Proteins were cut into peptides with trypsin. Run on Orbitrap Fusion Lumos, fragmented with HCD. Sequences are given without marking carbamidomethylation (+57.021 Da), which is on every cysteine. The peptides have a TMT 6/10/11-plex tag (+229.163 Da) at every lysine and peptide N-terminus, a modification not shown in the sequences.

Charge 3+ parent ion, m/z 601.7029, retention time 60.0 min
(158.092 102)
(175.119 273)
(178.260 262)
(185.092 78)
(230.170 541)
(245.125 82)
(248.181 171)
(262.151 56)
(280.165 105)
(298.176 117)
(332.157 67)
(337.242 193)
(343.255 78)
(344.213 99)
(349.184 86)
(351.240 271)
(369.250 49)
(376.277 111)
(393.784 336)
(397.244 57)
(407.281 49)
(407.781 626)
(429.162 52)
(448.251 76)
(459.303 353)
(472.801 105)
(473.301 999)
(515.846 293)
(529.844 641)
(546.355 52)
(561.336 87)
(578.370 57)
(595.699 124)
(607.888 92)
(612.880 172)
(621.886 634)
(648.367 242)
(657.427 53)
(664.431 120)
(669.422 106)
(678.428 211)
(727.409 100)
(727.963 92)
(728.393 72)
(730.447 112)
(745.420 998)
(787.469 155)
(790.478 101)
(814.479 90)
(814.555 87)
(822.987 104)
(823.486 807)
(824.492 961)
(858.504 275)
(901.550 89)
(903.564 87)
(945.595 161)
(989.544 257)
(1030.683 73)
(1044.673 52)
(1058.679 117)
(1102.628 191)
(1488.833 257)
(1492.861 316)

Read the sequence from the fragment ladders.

Converting the precursor at m/z 601.7029 (3+) to neutral mass gives 1802.087 Da.

Reading the y ions from the C-terminus, with water plus a proton (19.018) as the start:
y1 175.119: +156.101 = R
y2 262.151: +87.032 = S
y3 349.184: +87.033 = S
y4 448.251: +99.067 = V
y5 561.336: +113.085 = L/I
y6 648.367: +87.031 = S
y7 745.420: +97.053 = P
y8 858.504: +113.084 = L/I
y9 989.544: +131.040 = M
y10 1102.628: +113.084 = L/I
MH+ exceeds the last y ion by 700.47, corresponding to a gap that may be K(+229.16) + N, after taking off the terminal +229.16 (this step gives no order)

b ladder from the N-terminus, baseline proton = 1.007:
b1 344.213: +343.206 = N with the terminal +229.16
b3 814.555: +470.342 = a gap that may be K(+229.16) + L/I (this step gives no order)
b4 945.595: +131.040 = M
b5 1058.679: +113.084 = L/I

Given the precursor mass, the b ion at 344.213 and the y ion at 1102.628 break bonds that are 357.26 apart: K(+229.16)

Sequence matched: NKLMLPSLVSSR (theoretical mass 1802.085 Da). The steps do not tell L from I, so the letters chosen there are not shown by the ladders.

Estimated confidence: 99%
Peak annotations:
| m/z | ion |
|---|---|
| 473.30 | b(4)++ |
| 745.42 | y(7) |
| 529.84 | b(5)++ |
| 621.89 | b(7)++ |
| 407.78 | b(3)++ |
| 230.17 | tag ion |
| 858.50 | y(8) |
| 175.12 | y(1) |
| 351.24 | b(2)++ |
| 989.54 | y(9) |
| 648.37 | y(6) |
| 678.43 | b(8)++ |
| 1102.63 | y(10) |
| 612.88 | b(7)-H2O++ |
| 945.60 | b(4) |
| 595.70 | parent-H2O+++ |
| 298.18 | int(LPS) |
| 1058.68 | b(5) |
| 730.45 | y(11)++ |
| 669.42 | b(8)-H2O++ |
| 280.17 | int(LPS-H2O) |
| 158.09 | y(1)-NH3 |
| 727.41 | y(7)-H2O |
| 344.21 | b(1) |
| 727.96 | b(9)++ |
| 814.56 | b(3) |
| 561.34 | y(5) |
| 349.18 | y(3) |
| 245.13 | y(2)-NH3 |
| 185.09 | int(PS) |
| 448.25 | y(4) |
| 1030.68 | a(5) |
| 728.39 | y(7)-NH3 |
| 332.16 | y(3)-NH3 |
| 397.24 | int(PSLV) |
| 578.37 | b(6)++ |
| 262.15 | y(2) |